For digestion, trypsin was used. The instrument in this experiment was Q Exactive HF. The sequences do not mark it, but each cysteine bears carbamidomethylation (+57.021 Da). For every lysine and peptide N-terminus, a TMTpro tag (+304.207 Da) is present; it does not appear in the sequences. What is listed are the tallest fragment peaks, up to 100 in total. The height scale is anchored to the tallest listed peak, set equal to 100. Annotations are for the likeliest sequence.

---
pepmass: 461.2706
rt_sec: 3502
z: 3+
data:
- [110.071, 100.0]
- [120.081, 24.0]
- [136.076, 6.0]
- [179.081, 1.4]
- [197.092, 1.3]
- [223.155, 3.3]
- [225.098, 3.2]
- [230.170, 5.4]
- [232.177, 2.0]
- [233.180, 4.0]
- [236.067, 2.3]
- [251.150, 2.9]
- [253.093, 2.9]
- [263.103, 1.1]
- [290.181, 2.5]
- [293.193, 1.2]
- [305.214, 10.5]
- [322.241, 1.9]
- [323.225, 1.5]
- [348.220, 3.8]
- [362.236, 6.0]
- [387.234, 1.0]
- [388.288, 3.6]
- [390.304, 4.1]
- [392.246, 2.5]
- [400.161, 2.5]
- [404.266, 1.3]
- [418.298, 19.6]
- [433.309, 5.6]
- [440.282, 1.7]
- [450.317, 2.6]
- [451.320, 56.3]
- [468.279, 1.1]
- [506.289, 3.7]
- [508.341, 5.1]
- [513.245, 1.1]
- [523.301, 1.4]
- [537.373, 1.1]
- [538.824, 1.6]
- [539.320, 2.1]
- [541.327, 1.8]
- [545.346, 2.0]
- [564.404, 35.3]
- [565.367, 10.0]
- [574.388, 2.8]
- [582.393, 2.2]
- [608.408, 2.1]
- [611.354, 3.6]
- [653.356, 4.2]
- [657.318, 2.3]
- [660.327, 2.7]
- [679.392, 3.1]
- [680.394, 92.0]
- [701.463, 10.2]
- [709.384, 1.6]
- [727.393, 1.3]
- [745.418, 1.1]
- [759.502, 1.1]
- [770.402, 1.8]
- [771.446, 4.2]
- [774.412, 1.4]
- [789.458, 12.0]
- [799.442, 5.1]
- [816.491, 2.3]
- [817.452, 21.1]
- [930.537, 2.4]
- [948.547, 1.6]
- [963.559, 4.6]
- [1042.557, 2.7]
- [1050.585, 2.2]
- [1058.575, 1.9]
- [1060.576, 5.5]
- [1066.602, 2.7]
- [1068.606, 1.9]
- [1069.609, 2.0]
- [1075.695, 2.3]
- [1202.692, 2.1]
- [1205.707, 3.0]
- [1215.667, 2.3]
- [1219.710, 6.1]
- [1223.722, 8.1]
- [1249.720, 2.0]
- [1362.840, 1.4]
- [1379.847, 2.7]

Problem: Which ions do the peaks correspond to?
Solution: {"451.32": "y1", "120.08": "immonium F", "305.21": "intact tag", "433.31": "y1-18", "508.34": "y2", "392.25": "b1", "539.32": "b2", "709.38": "b4-18", "727.39": "b4"}

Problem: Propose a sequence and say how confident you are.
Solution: {"SFSTFGK": "very likely, 95%"}

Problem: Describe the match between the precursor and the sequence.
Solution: Theory gives m/z 461.2706; the error is then +0.1 ppm.

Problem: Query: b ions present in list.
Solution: b1, b2 and b4.

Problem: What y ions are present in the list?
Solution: y1 and y2.